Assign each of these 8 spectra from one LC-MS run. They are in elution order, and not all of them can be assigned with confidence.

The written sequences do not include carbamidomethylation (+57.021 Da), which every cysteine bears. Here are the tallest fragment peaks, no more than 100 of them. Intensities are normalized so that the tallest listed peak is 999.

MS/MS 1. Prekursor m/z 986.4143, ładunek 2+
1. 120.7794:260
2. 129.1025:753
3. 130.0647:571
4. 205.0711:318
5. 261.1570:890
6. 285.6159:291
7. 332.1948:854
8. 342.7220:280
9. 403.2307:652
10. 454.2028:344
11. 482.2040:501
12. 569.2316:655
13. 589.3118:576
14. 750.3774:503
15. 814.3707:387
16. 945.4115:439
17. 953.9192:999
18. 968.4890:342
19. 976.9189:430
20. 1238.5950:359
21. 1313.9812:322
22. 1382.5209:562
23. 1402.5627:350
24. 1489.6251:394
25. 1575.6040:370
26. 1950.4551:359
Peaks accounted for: 129.1025 (y1-H2O), 261.1570 (y2), 332.1948 (y3), 403.2307 (y4), 454.2028 (a5), 482.2040 (b5), 569.2316 (b6), 589.3118 (y5), 953.9192 (precursor-CH4SO 2+), 976.9189 (precursor-H2O 2+), 1382.5209 (b13), 1489.6251 (y13)
Ranking:
  AGDTHSTDYTM(+15.99)GEWAANK as its M+1 isotope, 0.90
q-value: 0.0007

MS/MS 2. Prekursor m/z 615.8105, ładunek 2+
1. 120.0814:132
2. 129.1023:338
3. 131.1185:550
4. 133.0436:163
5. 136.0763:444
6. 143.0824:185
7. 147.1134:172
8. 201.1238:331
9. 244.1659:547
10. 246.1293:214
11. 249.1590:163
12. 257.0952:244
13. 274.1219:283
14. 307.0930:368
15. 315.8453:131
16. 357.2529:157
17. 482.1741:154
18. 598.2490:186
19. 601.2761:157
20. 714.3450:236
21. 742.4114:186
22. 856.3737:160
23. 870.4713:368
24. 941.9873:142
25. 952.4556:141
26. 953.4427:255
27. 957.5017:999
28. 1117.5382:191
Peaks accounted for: 129.1023 (y1-H2O), 133.0436 (imm. C(cam)), 147.1134 (y1), 244.1659 (y2), 246.1293 (a2), 274.1219 (b2), 357.2529 (y3), 742.4114 (y7), 856.3737 (b9-H2O), 870.4713 (y9), 957.5017 (y10), 1117.5382 (y11)
Ranking:
  LCSGAGVNDLPK, 0.99
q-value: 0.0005; Peptide ends: one end was not made by the enzyme

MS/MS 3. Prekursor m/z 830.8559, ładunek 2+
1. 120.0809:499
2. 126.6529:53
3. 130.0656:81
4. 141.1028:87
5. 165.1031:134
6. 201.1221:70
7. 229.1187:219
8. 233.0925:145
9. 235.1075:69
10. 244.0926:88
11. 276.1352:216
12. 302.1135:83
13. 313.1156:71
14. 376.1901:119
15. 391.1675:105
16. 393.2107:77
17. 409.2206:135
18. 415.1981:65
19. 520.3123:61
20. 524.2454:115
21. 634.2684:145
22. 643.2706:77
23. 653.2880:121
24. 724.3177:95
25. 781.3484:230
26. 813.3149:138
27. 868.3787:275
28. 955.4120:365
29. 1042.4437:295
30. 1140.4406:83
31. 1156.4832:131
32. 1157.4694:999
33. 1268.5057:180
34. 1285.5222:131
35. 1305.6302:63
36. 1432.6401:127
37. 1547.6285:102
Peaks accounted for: 120.0809 (imm. F), 201.1221 (a2), 229.1187 (b2), 235.1075 (SF internal), 244.0926 (QN(+0.98) internal), 276.1352 (FQ internal), 376.1901 (b3), 409.2206 (y3), 524.2454 (y4), 634.2684 (y12-H2O 2+), 643.2706 (y12 2+), 653.2880 (y5), 724.3177 (y6), 781.3484 (y7), 868.3787 (y8), 955.4120 (y9), 1042.4437 (y10), 1140.4406 (y11-NH3), 1157.4694 (y11), 1268.5057 (y12-NH3), 1285.5222 (y12), 1547.6285 (y14)
Ranking:
  IDFQN(+0.98)SSSGAEDSFR, 0.95
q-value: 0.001

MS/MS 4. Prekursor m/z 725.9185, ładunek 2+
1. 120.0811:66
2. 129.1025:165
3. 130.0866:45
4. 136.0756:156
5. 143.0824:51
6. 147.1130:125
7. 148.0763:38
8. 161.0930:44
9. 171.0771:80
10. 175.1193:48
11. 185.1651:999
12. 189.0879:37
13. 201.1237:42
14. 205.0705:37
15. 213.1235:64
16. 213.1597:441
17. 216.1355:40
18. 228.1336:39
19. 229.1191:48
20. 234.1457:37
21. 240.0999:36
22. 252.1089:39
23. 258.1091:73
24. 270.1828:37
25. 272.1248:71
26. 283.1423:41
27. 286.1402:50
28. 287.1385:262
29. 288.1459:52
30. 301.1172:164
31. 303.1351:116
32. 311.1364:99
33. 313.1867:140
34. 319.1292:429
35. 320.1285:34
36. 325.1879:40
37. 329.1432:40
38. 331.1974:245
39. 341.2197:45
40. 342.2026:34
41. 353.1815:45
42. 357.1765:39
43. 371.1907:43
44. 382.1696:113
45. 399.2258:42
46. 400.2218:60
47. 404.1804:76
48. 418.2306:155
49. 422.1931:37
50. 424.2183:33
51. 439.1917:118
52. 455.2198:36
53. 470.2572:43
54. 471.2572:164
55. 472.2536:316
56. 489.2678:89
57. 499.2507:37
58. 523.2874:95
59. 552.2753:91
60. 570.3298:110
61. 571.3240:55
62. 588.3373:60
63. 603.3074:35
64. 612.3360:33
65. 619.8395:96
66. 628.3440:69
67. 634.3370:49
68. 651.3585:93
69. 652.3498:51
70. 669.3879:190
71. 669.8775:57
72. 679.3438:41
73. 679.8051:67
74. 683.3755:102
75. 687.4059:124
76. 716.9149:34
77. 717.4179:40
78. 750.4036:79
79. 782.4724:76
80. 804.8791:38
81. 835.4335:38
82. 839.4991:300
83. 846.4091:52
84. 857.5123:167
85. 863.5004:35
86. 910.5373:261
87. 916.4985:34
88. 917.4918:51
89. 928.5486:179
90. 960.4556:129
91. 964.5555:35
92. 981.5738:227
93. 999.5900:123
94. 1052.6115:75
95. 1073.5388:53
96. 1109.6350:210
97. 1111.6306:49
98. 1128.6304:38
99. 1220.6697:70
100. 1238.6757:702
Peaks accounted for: no ion series assigned
Ranking: unknown

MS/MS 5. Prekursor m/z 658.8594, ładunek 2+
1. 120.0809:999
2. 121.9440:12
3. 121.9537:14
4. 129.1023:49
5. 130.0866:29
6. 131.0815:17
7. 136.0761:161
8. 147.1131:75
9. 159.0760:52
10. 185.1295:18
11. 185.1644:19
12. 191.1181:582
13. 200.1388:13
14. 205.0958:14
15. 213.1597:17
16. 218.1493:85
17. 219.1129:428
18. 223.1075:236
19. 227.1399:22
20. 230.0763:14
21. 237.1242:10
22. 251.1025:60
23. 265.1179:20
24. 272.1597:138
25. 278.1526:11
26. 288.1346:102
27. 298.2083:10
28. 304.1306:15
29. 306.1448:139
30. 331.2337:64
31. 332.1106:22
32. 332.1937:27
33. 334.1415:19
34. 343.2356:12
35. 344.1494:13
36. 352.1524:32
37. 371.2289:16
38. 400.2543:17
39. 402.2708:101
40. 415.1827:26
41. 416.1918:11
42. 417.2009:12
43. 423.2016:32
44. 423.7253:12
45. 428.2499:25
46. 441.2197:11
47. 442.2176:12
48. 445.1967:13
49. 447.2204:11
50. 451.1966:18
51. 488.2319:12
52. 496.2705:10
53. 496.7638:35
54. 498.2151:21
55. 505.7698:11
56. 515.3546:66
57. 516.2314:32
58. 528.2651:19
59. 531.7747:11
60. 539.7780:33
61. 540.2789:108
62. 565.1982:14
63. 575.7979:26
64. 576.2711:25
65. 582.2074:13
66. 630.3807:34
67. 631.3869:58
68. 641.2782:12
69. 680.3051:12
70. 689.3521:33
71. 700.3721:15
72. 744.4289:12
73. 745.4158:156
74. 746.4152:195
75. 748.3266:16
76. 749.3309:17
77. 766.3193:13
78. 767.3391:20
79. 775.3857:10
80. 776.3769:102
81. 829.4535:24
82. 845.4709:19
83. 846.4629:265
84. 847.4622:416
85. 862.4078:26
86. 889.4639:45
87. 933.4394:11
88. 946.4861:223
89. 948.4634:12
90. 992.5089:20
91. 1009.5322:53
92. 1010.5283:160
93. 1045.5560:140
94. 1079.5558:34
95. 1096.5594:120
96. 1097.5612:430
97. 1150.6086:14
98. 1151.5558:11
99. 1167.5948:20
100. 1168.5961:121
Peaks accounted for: 129.1023 (y1-H2O), 130.0866 (y1-NH3), 131.0815 (a2), 147.1131 (y1), 159.0760 (b2), 272.1597 (b3), 332.1937 (y3), 343.2356 (a4), 371.2289 (b4), 400.2543 (a5), 428.2499 (b5), 447.2204 (y4), 576.2711 (y5), 689.3521 (y6), 776.3769 (y7), 889.4639 (y8), 946.4861 (y9), 1045.5560 (y10)
Ranking:
  SAIVGISLEDGQK, 0.90
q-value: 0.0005; Peptide ends: one end was not made by the enzyme

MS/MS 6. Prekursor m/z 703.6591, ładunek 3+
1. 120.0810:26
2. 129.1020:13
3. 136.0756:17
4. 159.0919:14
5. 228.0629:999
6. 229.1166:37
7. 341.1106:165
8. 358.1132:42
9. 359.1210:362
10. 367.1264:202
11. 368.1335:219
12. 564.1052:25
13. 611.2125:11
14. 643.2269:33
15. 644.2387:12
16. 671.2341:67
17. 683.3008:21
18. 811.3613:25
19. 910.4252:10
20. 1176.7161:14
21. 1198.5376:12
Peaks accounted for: 120.0810 (imm. F), 136.0756 (imm. Y), 683.3008 (y5), 811.3613 (y6), 910.4252 (y7), 1198.5376 (b10)
Ranking:
  FKPDYSPSEFVQYESER as its M+1 isotope, 0.60

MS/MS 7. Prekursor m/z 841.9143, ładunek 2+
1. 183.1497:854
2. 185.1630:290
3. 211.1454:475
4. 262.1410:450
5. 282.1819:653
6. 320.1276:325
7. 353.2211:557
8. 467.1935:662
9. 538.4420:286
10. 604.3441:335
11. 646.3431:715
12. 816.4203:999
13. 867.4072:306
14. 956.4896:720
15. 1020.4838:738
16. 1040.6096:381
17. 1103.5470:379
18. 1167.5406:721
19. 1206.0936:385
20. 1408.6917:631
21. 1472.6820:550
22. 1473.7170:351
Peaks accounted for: 183.1497 (a2), 211.1454 (b2), 282.1819 (b3), 353.2211 (b4), 604.3441 (y6), 816.4203 (y8), 867.4072 (b8), 1020.4838 (y10), 1103.5470 (y11-CH4SO), 1167.5406 (y11), 1408.6917 (y14-CH4SO), 1472.6820 (y14)
Ranking:
  PIAAYFGM(+15.99)PDGSVSVR, 0.90
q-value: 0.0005

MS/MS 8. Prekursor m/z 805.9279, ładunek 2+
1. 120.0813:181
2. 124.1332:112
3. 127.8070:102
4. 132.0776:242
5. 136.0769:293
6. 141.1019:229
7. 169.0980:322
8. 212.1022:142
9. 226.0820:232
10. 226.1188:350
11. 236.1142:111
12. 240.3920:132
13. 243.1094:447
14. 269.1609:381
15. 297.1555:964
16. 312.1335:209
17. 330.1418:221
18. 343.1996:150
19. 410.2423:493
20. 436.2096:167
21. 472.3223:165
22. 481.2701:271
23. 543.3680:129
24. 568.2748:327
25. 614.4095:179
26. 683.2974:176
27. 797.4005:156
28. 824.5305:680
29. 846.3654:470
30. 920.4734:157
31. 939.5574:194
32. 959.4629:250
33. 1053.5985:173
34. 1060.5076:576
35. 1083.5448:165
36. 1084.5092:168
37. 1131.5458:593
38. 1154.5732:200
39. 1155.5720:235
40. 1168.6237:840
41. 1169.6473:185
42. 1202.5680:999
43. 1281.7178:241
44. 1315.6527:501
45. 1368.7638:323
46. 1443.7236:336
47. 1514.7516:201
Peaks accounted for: 226.0820 (b2-NH3), 243.1094 (b2), 312.1335 (b3-H2O), 330.1418 (b3), 472.3223 (y4), 543.3680 (y5), 614.4095 (y6), 797.4005 (precursor-NH3 2+), 824.5305 (y8), 939.5574 (y9), 1053.5985 (y10), 1168.6237 (y11), 1281.7178 (y12), 1368.7638 (y13)
Ranking:
  NQSLN(+0.98)NDPLAALLAR, 0.95
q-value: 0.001

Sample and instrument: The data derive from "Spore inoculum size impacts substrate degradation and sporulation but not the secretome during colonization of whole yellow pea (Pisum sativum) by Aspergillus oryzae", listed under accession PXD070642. Species in the dataset: Lathyrus oleraceus and Aspergillus oryzae RIB40. The study asks how spore inoculum size affects solid-state fermentation of whole yellow pea by Aspergillus oryzae, grown for 7 days. Aqueous extracts of colonized peas from different inoculum sizes were compared by secretome proteomics, alongside enzyme assays, colonization, biomass loss and sporulation. Experimental condition: material: aqueous extract of colonized pea; time: 7 days; medium: whole yellow pea (solid-state fermentation). The sample was digested using trypsin. Run on Orbitrap Exploris 480.